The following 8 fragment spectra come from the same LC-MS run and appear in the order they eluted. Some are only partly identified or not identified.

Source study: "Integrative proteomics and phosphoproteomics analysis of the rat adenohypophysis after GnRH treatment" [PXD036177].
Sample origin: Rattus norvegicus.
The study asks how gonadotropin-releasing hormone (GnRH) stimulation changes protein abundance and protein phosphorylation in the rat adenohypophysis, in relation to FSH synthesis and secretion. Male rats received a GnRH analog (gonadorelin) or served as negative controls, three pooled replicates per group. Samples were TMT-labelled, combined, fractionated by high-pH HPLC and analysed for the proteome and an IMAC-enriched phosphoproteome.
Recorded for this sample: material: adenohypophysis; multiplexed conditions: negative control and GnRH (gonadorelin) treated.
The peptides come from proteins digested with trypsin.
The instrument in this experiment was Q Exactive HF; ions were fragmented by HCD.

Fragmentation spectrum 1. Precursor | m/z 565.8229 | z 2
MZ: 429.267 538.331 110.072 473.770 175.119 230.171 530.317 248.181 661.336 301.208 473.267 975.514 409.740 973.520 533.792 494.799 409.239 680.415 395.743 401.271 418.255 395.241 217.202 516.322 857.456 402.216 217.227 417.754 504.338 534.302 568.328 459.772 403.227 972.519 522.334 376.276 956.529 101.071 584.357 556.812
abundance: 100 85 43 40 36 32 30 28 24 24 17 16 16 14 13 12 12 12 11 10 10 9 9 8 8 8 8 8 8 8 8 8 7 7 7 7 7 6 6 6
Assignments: 175.119 [y1+ +R]; 584.357 [y5+]; 418.255 [b2+ +(tmt)-TS]; 661.336 [b4+ +EN]; 857.456 [b6+ +PV]; 956.529 [b7+ +V]; 556.812 [precursor-H2O++]; 230.171 [tag ion]
Rank 1: (tmt)-TSENPVVR - fairly high
PTMs: a TMT 6/10/11-plex tag on the N-terminus
Order not fixed by the main ion series: T1-S2, P5-V6

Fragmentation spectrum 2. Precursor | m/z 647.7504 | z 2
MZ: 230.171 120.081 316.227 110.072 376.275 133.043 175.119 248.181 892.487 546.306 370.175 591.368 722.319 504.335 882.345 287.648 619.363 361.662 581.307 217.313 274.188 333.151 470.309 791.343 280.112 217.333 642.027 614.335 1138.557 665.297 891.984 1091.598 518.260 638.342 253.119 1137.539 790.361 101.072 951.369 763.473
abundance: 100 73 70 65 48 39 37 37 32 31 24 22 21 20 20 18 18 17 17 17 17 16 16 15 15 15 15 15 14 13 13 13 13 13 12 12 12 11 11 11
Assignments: nothing assigned
Rank 1: not identified

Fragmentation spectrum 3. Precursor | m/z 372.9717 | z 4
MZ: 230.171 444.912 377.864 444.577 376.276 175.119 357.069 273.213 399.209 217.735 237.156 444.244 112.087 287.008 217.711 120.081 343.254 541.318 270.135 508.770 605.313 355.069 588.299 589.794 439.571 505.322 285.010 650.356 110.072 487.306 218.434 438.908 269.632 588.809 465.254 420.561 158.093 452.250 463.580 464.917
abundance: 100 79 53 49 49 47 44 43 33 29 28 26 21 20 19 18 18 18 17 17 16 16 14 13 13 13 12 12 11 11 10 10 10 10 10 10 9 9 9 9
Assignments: nothing assigned
Rank 1: unassigned

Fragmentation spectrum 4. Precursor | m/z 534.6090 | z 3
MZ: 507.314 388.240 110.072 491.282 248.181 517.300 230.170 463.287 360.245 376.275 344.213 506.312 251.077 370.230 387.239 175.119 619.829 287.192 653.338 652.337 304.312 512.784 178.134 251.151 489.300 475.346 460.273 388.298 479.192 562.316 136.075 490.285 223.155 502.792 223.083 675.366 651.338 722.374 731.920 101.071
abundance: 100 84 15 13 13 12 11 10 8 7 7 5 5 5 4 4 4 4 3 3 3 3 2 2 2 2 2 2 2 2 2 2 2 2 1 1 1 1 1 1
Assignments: nothing assigned
Rank 1: unidentified

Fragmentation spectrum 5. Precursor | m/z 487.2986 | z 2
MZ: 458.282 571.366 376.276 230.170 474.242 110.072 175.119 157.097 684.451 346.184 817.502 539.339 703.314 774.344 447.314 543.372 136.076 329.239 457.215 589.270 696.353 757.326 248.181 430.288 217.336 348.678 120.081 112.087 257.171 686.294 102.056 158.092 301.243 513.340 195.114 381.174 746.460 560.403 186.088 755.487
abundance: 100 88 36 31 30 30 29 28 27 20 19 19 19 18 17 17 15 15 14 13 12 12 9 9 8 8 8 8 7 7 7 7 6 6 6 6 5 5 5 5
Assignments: nothing assigned
Rank 1: unknown
Seems to contain ions of: (tmt)-VEIIANDQGNR (3+), giving 175.119 [y1+]; 346.184 [y3+]; 458.282 [b2+]; 474.242 [y4+]; 571.366 [b3+]; 589.270 [y5+]; 684.451 [b4+]; 703.314 [y6+]; 755.487 [b5+]; 774.344 [y7+]

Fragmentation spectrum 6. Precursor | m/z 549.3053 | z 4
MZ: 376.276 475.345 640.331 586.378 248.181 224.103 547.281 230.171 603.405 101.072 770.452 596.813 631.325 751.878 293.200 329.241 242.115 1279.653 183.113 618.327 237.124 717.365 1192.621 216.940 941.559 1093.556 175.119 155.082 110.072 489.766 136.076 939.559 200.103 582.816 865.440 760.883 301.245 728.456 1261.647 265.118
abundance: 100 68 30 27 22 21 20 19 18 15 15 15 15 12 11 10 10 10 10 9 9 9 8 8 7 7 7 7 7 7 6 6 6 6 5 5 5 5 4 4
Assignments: 376.276 [y1+ +K(tmt)]; 475.345 [y2+ +V]; 603.405 [y3+ +Q]; 865.440 [b5+]; 489.766 [b6++ +I]; 1093.556 [b7+ +D]; 547.281 [b7++]; 1192.621 [b8+ +V]; 596.813 [b8++]; 1279.653 [b9+ +S]; 640.331 [b9++]; 717.365 [b11++ +PG]; 760.883 [b12++ +S]; 586.378 [y3-NH3+]; 1261.647 [b9-H2O+]; 631.325 [b9-H2O++]; 751.878 [b12-H2O++]; 155.082 [PG internal]; 200.103 [AQ internal]; 224.103 [SPG-H2O internal]; 242.115 [SPG internal]; 101.072 [immonium Q]; 110.072 [immonium H]; 136.076 [immonium Y]; 230.171 [tag ion]
Rank 1: (tmt)-TYFSHIDVSPGSAQVK(tmt) - high
PTMs: a TMT 6/10/11-plex tag on the N-terminus and a TMT 6/10/11-plex tag on K16
Order not fixed by the main ion series: T1-H5, P10-G11

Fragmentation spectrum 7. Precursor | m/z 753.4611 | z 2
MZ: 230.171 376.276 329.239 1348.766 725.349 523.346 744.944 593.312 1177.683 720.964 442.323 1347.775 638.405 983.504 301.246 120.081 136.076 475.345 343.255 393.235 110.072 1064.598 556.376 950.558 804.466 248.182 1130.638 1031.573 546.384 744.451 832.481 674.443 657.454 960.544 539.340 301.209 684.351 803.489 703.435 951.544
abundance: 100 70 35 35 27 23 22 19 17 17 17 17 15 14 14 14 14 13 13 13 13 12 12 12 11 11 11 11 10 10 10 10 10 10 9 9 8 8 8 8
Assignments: 376.276 [y1+ +K(tmt)]; 475.345 [y2+ +V]; 546.384 [y3+ +A]; 674.443 [y4+ +Q]; 803.489 [y5+ +E]; 950.558 [y6+ +F]; 1064.598 [y7+ +N]; 1177.683 [y8+ +L]; 329.239 [b1+ +(tmt)-V]; 442.323 [b2+ +L]; 556.376 [b3+ +N]; 703.435 [b4+ +F]; 832.481 [b5+ +E]; 960.544 [b6+ +Q]; 1031.573 [b7+ +A]; 1130.638 [b8+ +V]; 393.235 [y5-H2O++]; 539.340 [b3-NH3+]; 301.246 [a1+]; 744.451 [precursor-H2O++]; 744.944 [precursor-NH3++]; 120.081 [immonium F]; 230.171 [tag ion]
Rank 1: (tmt)-VLNFEQAVK(tmt) - high
PTMs: a TMT 6/10/11-plex tag on the N-terminus and a TMT 6/10/11-plex tag on K9
Order not fixed by the main ion series: none

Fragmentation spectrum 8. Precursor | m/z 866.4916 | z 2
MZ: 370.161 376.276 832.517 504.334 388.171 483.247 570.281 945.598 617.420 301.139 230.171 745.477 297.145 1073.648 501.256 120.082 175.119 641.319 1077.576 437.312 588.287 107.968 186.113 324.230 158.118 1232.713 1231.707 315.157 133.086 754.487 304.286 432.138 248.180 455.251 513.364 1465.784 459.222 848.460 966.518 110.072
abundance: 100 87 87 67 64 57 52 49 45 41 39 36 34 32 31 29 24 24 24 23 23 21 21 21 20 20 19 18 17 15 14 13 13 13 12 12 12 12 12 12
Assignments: nothing assigned
Rank 1: unknown